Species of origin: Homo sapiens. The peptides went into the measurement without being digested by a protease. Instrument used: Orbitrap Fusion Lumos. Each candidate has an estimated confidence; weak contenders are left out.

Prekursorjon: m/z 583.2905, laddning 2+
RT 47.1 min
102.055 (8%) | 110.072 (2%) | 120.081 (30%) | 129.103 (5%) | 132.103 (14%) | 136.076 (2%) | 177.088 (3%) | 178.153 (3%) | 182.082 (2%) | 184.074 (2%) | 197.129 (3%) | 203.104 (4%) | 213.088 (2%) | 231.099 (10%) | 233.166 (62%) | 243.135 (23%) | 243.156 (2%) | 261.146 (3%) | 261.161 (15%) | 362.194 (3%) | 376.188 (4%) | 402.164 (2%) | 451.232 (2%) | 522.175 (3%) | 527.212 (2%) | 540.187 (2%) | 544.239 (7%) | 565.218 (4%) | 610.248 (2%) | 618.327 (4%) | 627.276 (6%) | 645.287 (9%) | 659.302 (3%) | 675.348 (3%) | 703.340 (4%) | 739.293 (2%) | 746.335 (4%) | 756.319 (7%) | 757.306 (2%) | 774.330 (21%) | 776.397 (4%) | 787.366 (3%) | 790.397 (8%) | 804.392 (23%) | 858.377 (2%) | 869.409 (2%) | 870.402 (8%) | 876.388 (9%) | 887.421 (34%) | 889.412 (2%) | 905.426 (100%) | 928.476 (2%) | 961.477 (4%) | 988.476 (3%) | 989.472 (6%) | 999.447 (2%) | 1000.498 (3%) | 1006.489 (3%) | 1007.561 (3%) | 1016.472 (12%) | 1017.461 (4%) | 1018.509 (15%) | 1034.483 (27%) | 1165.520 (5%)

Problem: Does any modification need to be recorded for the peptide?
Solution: No reportable modification.

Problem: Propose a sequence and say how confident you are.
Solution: FIDKNGETEL - confident

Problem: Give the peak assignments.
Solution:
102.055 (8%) [imm E] | 110.072 (2%) [unknown] | 120.081 (30%) [imm F] | 129.103 (5%) [unknown] | 132.103 (14%) [y1] | 136.076 (2%) [unknown] | 177.088 (3%) [unknown] | 178.153 (3%) [unknown] | 182.082 (2%) [unknown] | 184.074 (2%) [unknown] | 197.129 (3%) [unknown] | 203.104 (4%) [int(ET-CO)] | 213.088 (2%) [int(ET-H2O)] | 231.099 (10%) [int(ET)] | 233.166 (62%) [a2] | 243.135 (23%) [y2-H2O] | 243.156 (2%) [unknown] | 261.146 (3%) [y2] | 261.161 (15%) [b2] | 362.194 (3%) [y3] | 376.188 (4%) [b3] | 402.164 (2%) [int(NGET)] | 451.232 (2%) [unknown] | 522.175 (3%) [unknown] | 527.212 (2%) [unknown] | 540.187 (2%) [unknown] | 544.239 (7%) [unknown] | 565.218 (4%) [unknown] | 610.248 (2%) [unknown] | 618.327 (4%) [b5] | 627.276 (6%) [unknown] | 645.287 (9%) [unknown] | 659.302 (3%) [unknown] | 675.348 (3%) [b6] | 703.340 (4%) [unknown] | 739.293 (2%) [unknown] | 746.335 (4%) [unknown] | 756.319 (7%) [unknown] | 757.306 (2%) [unknown] | 774.330 (21%) [unknown] | 776.397 (4%) [a7] | 787.366 (3%) [b7-NH3] | 790.397 (8%) [y7] | 804.392 (23%) [b7] | 858.377 (2%) [unknown] | 869.409 (2%) [unknown] | 870.402 (8%) [unknown] | 876.388 (9%) [unknown] | 887.421 (34%) [unknown] | 889.412 (2%) [unknown] | 905.426 (100%) [unknown] | 928.476 (2%) [unknown] | 961.477 (4%) [unknown] | 988.476 (3%) [unknown] | 989.472 (6%) [unknown] | 999.447 (2%) [unknown] | 1000.498 (3%) [y9-H2O] | 1006.489 (3%) [a9] | 1007.561 (3%) [unknown] | 1016.472 (12%) [b9-H2O] | 1017.461 (4%) [b9-NH3] | 1018.509 (15%) [y9] | 1034.483 (27%) [b9] | 1165.520 (5%) [unknown]

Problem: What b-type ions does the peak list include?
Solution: b2, b3, b5, b6, b7 and b9.

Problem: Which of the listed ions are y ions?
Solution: y1, y2, y3, y7 and y9.